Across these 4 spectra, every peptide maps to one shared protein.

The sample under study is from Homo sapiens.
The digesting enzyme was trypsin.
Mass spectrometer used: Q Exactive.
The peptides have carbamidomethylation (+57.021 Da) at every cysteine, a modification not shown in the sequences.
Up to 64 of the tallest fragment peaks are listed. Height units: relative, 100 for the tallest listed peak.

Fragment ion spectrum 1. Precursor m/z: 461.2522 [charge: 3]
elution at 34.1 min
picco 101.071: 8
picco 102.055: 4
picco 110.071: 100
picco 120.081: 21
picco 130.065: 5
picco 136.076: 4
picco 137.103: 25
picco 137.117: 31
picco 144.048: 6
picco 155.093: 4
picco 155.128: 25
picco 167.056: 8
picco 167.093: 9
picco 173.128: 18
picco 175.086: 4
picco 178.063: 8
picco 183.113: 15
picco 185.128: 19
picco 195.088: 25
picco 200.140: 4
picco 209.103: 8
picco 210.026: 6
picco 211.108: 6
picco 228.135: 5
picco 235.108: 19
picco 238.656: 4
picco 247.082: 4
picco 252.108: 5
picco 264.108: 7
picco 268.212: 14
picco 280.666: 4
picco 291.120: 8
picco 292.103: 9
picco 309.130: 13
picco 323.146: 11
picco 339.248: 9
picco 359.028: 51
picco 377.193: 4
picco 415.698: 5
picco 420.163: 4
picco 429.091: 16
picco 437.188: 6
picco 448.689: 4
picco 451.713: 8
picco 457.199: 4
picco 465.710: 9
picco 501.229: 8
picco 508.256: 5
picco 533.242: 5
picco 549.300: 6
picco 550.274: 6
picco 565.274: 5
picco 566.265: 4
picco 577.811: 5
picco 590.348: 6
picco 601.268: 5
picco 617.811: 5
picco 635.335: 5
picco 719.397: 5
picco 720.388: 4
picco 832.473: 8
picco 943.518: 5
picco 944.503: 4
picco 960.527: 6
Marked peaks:
155.128 y1
268.212 y2
339.248 y3
238.656 y4^2+
590.348 y5
719.397 y6
832.473 y7
960.527 y8
549.300 y9^2+
577.811 y10^2+
228.135 b2
550.274 b5
137.117 y1-18
943.518 y8-17
211.108 b2-17
533.242 b5-17
200.140 a2
309.130 internal-NGH
323.146 internal-GHQ
437.188 internal-NGHQ
101.071 Q immonium
102.055 E immonium
110.071 H immonium
Proposed sequence: LNGHQLENHALK(+8)
Conf.: 0.99
Next best: none found

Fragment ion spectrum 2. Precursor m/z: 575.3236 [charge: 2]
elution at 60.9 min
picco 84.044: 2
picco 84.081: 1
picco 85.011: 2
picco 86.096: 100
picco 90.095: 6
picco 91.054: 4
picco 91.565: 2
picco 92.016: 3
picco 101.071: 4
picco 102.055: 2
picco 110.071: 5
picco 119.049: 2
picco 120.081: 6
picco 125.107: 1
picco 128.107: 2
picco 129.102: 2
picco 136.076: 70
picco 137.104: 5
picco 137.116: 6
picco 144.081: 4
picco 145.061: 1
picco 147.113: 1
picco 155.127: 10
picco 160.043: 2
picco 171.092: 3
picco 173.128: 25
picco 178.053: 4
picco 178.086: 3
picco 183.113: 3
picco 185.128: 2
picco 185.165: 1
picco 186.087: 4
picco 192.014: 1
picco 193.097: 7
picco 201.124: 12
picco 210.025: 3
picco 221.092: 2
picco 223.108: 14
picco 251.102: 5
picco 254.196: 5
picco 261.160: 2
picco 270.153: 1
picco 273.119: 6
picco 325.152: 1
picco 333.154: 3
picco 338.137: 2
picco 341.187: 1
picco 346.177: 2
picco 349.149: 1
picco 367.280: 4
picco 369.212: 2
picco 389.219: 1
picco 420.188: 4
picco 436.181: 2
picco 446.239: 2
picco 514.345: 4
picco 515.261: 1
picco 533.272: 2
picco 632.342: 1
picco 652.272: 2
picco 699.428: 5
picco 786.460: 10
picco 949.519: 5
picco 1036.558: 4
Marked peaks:
155.127 y1
254.196 y2
367.280 y3
514.345 y4
699.428 y6
786.460 y7
949.519 y8
1036.558 y9
201.124 b2
137.116 y1-18
183.113 b2-18
346.177 b3-18
173.128 a2
145.061 internal-SG
186.087 internal-GQ
223.108 internal-SY-28
251.102 internal-SY
261.160 internal-FL
273.119 internal-SGQ
333.154 internal-GQF
338.137 internal-SYS
389.219 internal-QFL
420.188 internal-SGQF
436.181 internal-YSGQ
446.239 internal-GQFL
84.044 Q-17 immonium
86.096 L/I immonium
101.071 Q immonium
120.081 F immonium
136.076 Y immonium
Proposed sequence: ISYSGQFLVK(+8)
Conf.: 0.99
Next best: none found

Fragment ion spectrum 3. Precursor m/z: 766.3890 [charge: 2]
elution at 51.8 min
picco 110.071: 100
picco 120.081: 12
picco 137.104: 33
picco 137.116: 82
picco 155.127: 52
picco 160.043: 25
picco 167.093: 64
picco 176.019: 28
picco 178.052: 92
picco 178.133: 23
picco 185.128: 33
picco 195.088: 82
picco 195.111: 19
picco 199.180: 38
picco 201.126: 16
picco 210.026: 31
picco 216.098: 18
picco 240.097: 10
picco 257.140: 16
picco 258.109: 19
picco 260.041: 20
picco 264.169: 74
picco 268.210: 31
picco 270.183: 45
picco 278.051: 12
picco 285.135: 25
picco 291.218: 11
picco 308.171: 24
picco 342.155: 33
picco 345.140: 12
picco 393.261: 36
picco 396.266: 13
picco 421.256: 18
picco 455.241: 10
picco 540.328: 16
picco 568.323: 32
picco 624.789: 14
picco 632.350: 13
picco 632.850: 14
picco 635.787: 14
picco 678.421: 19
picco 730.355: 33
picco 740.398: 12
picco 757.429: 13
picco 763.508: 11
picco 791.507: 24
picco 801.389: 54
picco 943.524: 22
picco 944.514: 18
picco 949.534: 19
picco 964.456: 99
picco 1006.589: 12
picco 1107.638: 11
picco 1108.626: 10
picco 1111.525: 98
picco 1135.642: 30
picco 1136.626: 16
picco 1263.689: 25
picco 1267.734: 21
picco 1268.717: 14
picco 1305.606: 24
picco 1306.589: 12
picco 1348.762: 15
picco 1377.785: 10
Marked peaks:
185.128 y1
730.355 y6
801.389 y7
964.456 y8
1111.525 y9
624.789 y10^2+
1305.606 y11
421.256 b4
568.323 b5
199.180 a2
393.261 a4
540.328 a5
308.171 internal-IGH
342.155 internal-GHF
455.241 internal-IGHF
110.071 H immonium
120.081 F immonium
Proposed sequence: IIGHFYASQMAQR(+10)
Conf.: 0.99
Next best: none found

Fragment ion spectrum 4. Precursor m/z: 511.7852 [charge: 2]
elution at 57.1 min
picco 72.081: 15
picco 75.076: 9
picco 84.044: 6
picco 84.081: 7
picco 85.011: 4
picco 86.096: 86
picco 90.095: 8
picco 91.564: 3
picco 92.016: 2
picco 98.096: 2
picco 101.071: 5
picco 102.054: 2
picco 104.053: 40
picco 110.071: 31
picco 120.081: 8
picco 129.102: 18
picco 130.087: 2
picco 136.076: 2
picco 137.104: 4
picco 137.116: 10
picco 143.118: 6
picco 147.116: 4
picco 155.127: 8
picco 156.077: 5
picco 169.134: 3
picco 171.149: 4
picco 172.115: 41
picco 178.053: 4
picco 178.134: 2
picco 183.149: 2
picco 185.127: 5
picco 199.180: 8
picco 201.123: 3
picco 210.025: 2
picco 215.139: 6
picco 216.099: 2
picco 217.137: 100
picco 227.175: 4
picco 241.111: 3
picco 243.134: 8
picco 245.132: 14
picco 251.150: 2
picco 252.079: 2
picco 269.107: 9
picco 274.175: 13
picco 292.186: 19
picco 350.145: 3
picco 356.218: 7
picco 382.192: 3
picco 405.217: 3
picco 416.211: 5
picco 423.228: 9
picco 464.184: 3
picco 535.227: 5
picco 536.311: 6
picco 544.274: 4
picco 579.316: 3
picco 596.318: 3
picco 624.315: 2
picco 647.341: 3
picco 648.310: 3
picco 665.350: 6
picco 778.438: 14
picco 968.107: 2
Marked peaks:
155.127 y1
292.186 y2
423.228 y3
536.311 y4
665.350 y5
778.438 y6
245.132 b2
137.116 y1-18
274.175 y2-18
405.217 y3-18
647.341 y5-18
217.137 a2
199.180 internal-IL-28
215.139 internal-LE-28
227.175 internal-IL
241.111 internal-MH-28
243.134 internal-LE
269.107 internal-MH
356.218 internal-ILE
382.192 internal-IMH
84.044 E-18 immonium
86.096 L/I immonium
102.054 E immonium
104.053 M immonium
110.071 H immonium
Proposed sequence: MILEIMHK(+8)
Conf.: 0.99
Next best: none found

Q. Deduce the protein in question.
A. Insulin-like growth factor 2 mRNA-binding protein 1 (IGF2BP1, Q9NZI8).

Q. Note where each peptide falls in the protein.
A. ISYSGQFLVK (27-36), LNGHQLENHALK (139-150), MILEIMHK (259-266), IIGHFYASQMAQR (539-551).

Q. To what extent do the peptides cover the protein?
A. The covered part amounts to 43 of 577 residues (7%).